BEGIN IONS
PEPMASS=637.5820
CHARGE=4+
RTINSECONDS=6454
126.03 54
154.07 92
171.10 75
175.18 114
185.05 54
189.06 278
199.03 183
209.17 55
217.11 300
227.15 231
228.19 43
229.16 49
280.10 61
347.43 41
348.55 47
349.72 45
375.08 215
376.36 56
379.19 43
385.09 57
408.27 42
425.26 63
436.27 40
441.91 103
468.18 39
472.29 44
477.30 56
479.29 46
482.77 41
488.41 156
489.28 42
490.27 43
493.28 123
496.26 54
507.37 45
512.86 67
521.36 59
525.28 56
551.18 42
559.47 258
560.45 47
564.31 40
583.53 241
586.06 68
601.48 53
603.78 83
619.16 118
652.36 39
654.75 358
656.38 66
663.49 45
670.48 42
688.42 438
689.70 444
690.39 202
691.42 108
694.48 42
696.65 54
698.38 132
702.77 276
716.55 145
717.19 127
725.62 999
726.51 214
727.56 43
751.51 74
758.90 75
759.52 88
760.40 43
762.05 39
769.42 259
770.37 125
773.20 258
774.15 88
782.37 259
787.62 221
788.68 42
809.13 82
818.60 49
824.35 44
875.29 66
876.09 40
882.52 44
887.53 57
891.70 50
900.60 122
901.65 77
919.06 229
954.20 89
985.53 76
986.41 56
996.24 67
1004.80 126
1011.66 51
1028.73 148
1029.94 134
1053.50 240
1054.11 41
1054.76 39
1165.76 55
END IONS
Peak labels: 175.18 = y1, 375.08 = y3, 488.41 = y4, 559.47 = y5, 688.42 = y6, 787.62 = y7, 900.60 = y8, 1028.73 = y9, 1165.76 = y10, 583.53 = y10++, 619.16 = y11++, 654.75 = y12++, 689.70 = y13++, 725.62 = y14++, 782.37 = y15++, 875.29 = y17++, 954.20 = y19++, 1004.80 = y20++, 1053.50 = y21++, 702.77 = y21+++, 217.11 = b2, 985.53 = b10, 716.55 = y14-H2O++, 773.20 = y15-H2O++, 199.03 = b2-H2O, 425.26 = b4-H2O, 694.48 = b7-H2O, 189.06 = a2, 489.28 = y4 isotope, 560.45 = y5 isotope, 788.68 = y7 isotope, 901.65 = y8 isotope, 986.41 = b10 isotope
Candidates:
#1 SEPEPTASDAIAAAAHQIVEALSLR (prob. 0.99)
Modifications: none
Molecular formula: C109H179N31O39
Theoretical neutral mass: 2546.2976 Da
Mass error: +0.5 ppm
Share of listed intensity explained: 57%
Cleavages seen: 19 of 24
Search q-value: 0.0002
Neutral mass: 2546.299 Da
Residues the ladder does not order: S1-E2, P3-E4, A7-S8, D9-A10, S23-L24

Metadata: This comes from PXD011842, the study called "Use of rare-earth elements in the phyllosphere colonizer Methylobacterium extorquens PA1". Organism: Methylorubrum extorquens PA1. Recorded for this sample: strain: PA1; material: bacterial cells. The proteins were cleaved with trypsin. The instrument in this experiment was Orbitrap Fusion; ions were fragmented by HCD. Fragment masses are of low resolution, good to about 0.5 m/z.